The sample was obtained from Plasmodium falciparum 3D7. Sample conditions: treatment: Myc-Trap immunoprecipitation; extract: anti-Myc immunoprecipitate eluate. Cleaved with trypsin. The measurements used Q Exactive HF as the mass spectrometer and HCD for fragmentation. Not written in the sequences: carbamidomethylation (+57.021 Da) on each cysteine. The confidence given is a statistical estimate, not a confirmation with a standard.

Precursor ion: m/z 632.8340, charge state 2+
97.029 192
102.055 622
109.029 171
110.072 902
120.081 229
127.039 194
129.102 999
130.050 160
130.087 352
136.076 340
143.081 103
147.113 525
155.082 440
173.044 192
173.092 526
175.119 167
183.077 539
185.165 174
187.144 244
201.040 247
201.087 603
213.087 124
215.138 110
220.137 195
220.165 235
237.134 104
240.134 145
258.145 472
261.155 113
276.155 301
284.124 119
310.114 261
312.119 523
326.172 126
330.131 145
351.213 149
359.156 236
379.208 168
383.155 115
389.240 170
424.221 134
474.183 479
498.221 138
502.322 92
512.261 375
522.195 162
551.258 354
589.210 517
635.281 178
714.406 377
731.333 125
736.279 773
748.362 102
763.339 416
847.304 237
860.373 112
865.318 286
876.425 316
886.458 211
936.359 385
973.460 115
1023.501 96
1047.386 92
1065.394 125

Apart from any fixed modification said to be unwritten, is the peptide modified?
No, there is none to report.

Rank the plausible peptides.
AAVHGDPDIIEK
How sure: secure

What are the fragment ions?
102.06,Imm-E
110.07,Imm-H
129.10,y1-H2O
130.09,y1-NH3
143.08,b2
147.11,y1
258.15,y2-H2O
276.16,y2
310.11,HGD internal
326.17,PDI internal
351.21,a4
379.21,b4
389.24,y3
502.32,y4
512.26,y9^2+
551.26,b6
714.41,y6
763.34,b8
876.43,b9
886.46,y8
1023.50,y9

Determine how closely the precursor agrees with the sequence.
+6.0 ppm, based on a calculated m/z of 632.8302.